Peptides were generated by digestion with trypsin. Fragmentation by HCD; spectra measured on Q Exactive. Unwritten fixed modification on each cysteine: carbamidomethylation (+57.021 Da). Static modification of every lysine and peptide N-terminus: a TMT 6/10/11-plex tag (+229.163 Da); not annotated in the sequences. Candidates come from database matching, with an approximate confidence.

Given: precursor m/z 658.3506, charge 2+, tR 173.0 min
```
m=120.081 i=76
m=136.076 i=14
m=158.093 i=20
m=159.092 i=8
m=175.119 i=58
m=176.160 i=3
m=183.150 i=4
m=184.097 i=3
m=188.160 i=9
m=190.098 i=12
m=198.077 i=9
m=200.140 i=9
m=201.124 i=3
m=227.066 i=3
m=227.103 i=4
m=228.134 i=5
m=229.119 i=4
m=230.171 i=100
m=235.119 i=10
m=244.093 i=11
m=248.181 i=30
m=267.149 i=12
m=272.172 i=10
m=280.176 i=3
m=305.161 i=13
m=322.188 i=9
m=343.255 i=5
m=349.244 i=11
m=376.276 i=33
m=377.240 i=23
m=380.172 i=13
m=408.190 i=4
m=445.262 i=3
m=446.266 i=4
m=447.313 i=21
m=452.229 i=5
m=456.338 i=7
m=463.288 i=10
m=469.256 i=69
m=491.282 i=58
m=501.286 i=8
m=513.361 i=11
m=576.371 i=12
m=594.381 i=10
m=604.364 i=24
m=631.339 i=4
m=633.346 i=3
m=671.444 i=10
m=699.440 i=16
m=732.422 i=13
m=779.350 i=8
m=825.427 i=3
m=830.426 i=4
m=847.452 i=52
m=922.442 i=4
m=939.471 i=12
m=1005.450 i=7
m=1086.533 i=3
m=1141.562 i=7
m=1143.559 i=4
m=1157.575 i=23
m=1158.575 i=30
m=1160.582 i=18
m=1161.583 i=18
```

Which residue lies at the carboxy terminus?
R = arginine.

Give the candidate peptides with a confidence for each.
FNIQDFFR, 99%

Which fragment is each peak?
{"175.119": "y1", "322.188": "y2", "469.256": "y3", "825.427": "y6", "939.471": "y7", "377.240": "b1", "491.282": "b2", "604.364": "b3", "732.422": "b4", "847.452": "b5", "158.093": "y1-NH3", "305.161": "y2-NH3", "452.229": "y3-NH3", "922.442": "y7-NH3", "830.426": "b5-NH3", "349.244": "a1", "463.288": "a2", "576.371": "a3", "200.140": "int(NI-CO)", "228.134": "int(NI)", "244.093": "int(QD)", "120.081": "immonium F", "230.171": "intact tag"}

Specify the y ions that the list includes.
y1, y2, y3, y6 and y7.

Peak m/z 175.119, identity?
The m/z 175.119 peak is y1, meaning the last residue (R), charge 1+.

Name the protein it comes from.
Unconventional myosin-IXa (MYO9A, B2RTY4), residues 978 to 985.